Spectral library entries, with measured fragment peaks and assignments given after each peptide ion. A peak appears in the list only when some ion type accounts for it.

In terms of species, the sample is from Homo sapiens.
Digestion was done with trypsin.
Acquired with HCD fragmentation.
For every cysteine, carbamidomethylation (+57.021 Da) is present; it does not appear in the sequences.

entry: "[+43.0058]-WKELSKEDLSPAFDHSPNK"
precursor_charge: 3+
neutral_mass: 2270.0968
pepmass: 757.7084
peakList:
  159.091: 578  # immonium W
  173.129: 190  # internal LS-CO
  183.112: 132  # internal LS-H2O
  201.123: 457  # internal LS
  229.118: 414  # internal DL
  261.157: 226  # y2
  341.161: 201  # b2-NH3
  358.207: 232  # y3
  445.236: 248  # y4
  487.229: 82  # b3
  506.747: 816  # y9++
  550.262: 242  # y10++
  582.301: 312  # y5
  655.282: 207  # internal PAFDHS
  697.317: 167  # y6
  752.031: 235  # precursor-NH3+++
  836.387: 239  # y15++
  844.404: 339  # y7
  845.395: 221  # b14++
  915.432: 184  # y8
  957.462: 326  # b16++
  994.471: 144  # y9-H2O
  1012.482: 1000  # y9
  1099.513: 317  # y10
  1212.593: 77  # y11
  1242.617: 87  # b10-NH3
Match probability: 0.99

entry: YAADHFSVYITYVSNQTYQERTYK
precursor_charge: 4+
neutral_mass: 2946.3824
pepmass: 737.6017
peakList:
  120.081: 49  # immonium F
  129.102: 71  # y1-H2O
  136.075: 1000  # immonium Y
  147.113: 71  # y1
  187.144: 109  # internal IT-CO
  207.112: 115  # a2
  215.139: 59  # internal IT
  235.107: 58  # b2
  235.143: 109  # internal VY-CO
  237.123: 279  # internal TY-CO
  249.159: 106  # internal YI-CO
  263.138: 50  # internal VY
  265.118: 183  # internal TY
  277.155: 36  # internal YI
  310.176: 55  # y2
  324.128: 38  # internal ADH
  360.191: 79  # internal YIT-H2O
  378.202: 38  # internal YIT
  530.238: 41  # a5
  558.229: 89  # b5
  567.327: 85  # y4
  625.792: 56  # b11-H2O++
  634.799: 59  # b11++
  665.821: 83  # y10++
  666.321: 85  # y10++ iso1
  696.366: 69  # y5
  700.826: 88  # y11-NH3++
  705.299: 92  # b6
  709.337: 574  # y11++
  749.860: 56  # y12-H2O++
  750.360: 77  # y12-NH3++
  758.871: 532  # y12++
  774.316: 63  # b7-H2O
  792.330: 125  # b7
  824.423: 98  # y6
  831.896: 50  # y13-NH3++
  840.403: 457  # y13++
  873.389: 210  # b8-H2O
  882.418: 96  # y14-NH3++
  890.927: 652  # y14++
  947.468: 141  # y15++
  987.487: 130  # y7
  1026.471: 69  # a9
  1029.001: 38  # y16++
  1029.499: 69  # y16++ iso1
  1036.445: 40  # b9-H2O
  1054.461: 473  # b9
  1088.535: 158  # y8
  1167.546: 82  # b10
  1216.593: 50  # y9
  1250.587: 71  # b11-H2O
  1330.633: 51  # y10
  1417.668: 124  # y11
Match probability: 0.99

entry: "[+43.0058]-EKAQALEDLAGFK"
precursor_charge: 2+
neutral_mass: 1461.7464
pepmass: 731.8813
peakList:
  101.071: 113  # immonium Q
  102.055: 39  # immonium E
  120.081: 260  # immonium F
  129.066: 63  # internal AG
  129.102: 298  # y1-H2O
  130.086: 123  # y1-NH3
  147.113: 156  # y1
  200.103: 596  # internal AQ
  271.139: 194  # internal AQA
  283.140: 778  # b2-H2O
  284.122: 420  # b2-NH3
  294.180: 99  # y2
  301.151: 297  # b2
  351.202: 397  # y3
  354.176: 576  # b3-H2O
  355.163: 109  # b3-NH3
  372.186: 200  # b3
  422.240: 301  # y4
  429.200: 79  # internal ALED
  482.236: 173  # b4-H2O
  535.325: 296  # y5
  553.274: 212  # b5-H2O
  650.350: 360  # y6
  761.377: 73  # y7-H2O
  779.392: 665  # y7
  892.477: 815  # y8
  963.513: 1000  # y9
  1073.552: 38  # y10-H2O
  1074.553: 306  # y10-NH3
  1091.573: 387  # y10
  1162.607: 761  # y11
Match probability: 0.90
Not ruled out: EK[+43.0058]AQALEDLAGFK	0.05